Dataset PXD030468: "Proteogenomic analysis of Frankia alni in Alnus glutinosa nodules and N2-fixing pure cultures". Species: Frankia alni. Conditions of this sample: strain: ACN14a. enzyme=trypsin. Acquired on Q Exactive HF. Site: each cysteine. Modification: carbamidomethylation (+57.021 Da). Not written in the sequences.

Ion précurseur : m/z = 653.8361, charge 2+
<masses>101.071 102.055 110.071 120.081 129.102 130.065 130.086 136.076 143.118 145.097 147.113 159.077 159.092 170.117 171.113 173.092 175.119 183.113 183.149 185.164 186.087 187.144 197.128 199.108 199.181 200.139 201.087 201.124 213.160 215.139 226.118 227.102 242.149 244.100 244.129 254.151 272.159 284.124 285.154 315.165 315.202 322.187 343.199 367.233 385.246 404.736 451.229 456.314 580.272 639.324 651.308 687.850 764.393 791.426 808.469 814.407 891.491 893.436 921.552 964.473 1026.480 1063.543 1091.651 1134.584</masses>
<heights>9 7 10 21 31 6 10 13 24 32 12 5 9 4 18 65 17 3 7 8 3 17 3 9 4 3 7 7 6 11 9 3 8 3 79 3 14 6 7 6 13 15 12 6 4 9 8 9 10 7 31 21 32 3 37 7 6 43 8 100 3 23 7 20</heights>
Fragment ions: 175.12 y1 +R | 322.19 y2 +F | 451.23 y3 +E | 580.27 y4 +E | 651.31 y5 +A | 764.39 y6 +I | 893.44 y7 +E | 964.47 y8 +A | 1063.54 y9 +V | 1134.58 y10 +A | 173.09 b2 +TA | 244.13 b3 +A | 343.20 b4 +V | 226.12 b3-H2O | 145.10 a2 | 315.20 a4 | 143.12 internal AV-CO | 171.11 internal AV | 201.09 internal AE | 242.15 internal AAV | 102.06 imm E | 120.08 imm F
Match: TAAVAEIAEEFR
Reliability: secure, 99%
Chemical formula: C57H91N15O20
Monoisotopic mass: 1305.6565 Da
Bonds covered: 10 of 11
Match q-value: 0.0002
Protein: Large ribosomal subunit protein uL10 (rplJ, Q0RRT3)
Residues: 7-18
Protein's organism: Frankia alni
Neutral mass: 1305.658 Da
Residues the ladder does not order: T1-A2